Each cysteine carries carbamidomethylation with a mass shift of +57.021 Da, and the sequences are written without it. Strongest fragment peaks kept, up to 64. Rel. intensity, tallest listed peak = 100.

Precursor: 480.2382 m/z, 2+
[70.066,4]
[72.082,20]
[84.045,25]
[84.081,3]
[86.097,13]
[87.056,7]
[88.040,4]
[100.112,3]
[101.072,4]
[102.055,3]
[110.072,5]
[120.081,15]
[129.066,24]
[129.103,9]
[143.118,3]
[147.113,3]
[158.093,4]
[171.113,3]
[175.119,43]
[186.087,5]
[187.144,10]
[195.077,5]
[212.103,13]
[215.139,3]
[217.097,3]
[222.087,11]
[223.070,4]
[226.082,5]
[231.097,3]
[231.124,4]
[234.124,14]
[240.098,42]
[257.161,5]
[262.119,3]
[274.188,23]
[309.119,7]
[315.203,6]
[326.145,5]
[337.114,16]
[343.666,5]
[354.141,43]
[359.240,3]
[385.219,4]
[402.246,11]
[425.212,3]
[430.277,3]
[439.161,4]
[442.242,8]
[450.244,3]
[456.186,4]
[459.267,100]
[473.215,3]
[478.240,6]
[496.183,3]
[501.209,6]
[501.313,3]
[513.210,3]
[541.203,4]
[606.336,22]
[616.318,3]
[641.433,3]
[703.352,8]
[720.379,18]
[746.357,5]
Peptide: [Gln->pyro-Glu]-QQNFGQVR
Reliability: near certain, 99%
Mods: cyclisation to pyroglutamate on the N-terminus
Calculated monoisotopic mass: 958.4621 Da
Share of listed intensity explained: 74%
Backbone bonds with an ion: 6 of 7
Protein: Tellurium resistance protein terE (terE, Q0RDE6)
Location: 118-125
Measured neutral mass: 958.462 Da
Order taken from the database: Q1-Q2
Peaks accounted for: 459.267 -> y4, 354.141 -> b3, 175.119 -> y1, 240.098 -> b2, 84.045 -> a1, 274.188 -> y2, 606.336 -> y5, 72.082 -> immonium V, 720.379 -> y6, 337.114 -> b3-NH3, 120.081 -> immonium F, 234.124 -> internal NF-CO, 212.103 -> a2, 402.246 -> y3, 222.087 -> b2-H2O, 442.242 -> y4-NH3, 703.352 -> y6-NH3, 87.056 -> immonium N, 501.209 -> b4, 257.161 -> y2-NH3, 326.145 -> a3, 186.087 -> internal GQ, 385.219 -> y3-NH3, 101.072 -> immonium Q, 223.070 -> b2-NH3, 158.093 -> y1-NH3, 541.203 -> b5-NH3, 473.215 -> a4, 262.119 -> internal NF

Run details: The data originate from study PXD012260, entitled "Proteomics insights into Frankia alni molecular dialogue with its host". The biological material was derived from Frankia alni ACN14a. Experimental condition: strain: ACN14a. Cleaved with trypsin. MS used: Q Exactive.